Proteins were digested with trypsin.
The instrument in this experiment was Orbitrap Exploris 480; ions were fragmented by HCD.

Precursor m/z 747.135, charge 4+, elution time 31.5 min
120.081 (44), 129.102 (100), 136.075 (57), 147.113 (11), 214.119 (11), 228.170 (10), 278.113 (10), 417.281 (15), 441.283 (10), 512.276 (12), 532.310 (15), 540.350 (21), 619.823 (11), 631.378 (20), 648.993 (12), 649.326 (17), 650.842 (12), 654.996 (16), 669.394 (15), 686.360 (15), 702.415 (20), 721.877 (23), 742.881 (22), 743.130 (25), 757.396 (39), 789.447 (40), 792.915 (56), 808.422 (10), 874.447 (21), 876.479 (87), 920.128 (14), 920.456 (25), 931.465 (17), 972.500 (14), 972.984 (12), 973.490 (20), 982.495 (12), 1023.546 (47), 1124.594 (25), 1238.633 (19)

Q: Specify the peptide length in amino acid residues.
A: Its length is 30 residues.

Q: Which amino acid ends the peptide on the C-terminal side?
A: That is lysine (K).

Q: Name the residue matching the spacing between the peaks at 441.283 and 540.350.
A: Gap 99.067: valine (V), residue mass 99.068.

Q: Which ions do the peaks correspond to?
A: {"120.081": "imm(F)", "129.102": "y(1)-H2O", "136.075": "imm(Y)", "147.113": "y(1)", "214.119": "internal AAA", "228.170": "b(2)", "278.113": "internal YN", "417.281": "y(4)", "441.283": "b(5)", "512.276": "y(10)²⁺", "532.310": "y(5)", "540.350": "b(6)", "619.823": "y(12)²⁺", "631.378": "y(6)", "650.842": "b(13)²⁺", "654.996": "b(20)³⁺", "669.394": "b(7)", "686.360": "b(14)²⁺", "702.415": "y(7)", "721.877": "b(15)²⁺", "742.881": "precursor-NH3⁴⁺", "743.130": "precursor-NH3⁴⁺ iso1", "757.396": "b(16)²⁺", "789.447": "y(8)", "792.915": "b(17)²⁺", "874.447": "b(18)²⁺", "876.479": "y(9)", "920.128": "y(28)³⁺", "920.456": "y(28)³⁺ iso1", "931.465": "b(19)²⁺", "972.500": "b(10)", "972.984": "b(20)-H2O²⁺", "973.490": "b(20)-H2O²⁺ iso1", "1023.546": "y(10)", "1124.594": "y(11)", "1238.633": "y(12)"}

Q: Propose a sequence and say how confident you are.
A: KVAAAVETSDKEAAAAAYNTFSSAVDKAAK
Est. probability: 99%
Alternatives: none close